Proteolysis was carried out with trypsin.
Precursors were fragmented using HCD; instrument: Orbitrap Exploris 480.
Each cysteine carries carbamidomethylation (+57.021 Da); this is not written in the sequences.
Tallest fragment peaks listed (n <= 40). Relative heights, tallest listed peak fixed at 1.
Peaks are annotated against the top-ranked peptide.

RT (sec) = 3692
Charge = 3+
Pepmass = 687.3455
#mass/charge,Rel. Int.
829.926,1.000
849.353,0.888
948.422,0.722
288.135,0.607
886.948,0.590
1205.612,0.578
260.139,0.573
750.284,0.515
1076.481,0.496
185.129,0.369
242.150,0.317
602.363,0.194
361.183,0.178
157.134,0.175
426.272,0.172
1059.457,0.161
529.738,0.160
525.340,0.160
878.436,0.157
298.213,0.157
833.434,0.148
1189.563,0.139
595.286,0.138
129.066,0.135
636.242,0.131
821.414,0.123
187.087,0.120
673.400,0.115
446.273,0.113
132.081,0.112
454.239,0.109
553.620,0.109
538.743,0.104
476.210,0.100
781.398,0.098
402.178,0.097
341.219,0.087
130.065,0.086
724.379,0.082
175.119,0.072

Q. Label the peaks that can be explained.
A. 175.119 (y(1)), 446.273 (y(4)), 602.363 (y(6)), 673.400 (y(7)), 833.434 (y(8)), 1205.612 (y(11)), 724.379 (y(13) 2+), 781.398 (y(14) 2+), 829.926 (y(15) 2+), 553.620 (y(15) 3+), 886.948 (y(16) 2+), 288.135 (b(2)), 402.178 (b(3)), 821.414 (y(15)-NH3 2+), 878.436 (y(16)-NH3 2+), 260.139 (a(2)), 129.066 (int AG), 157.134 (int AL-CO), 185.129 (int AL), 341.219 (int GVAL), 454.239 (int PNNK)

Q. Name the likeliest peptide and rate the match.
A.
1. TWNPNNKPFQCAGVALSR (0.99)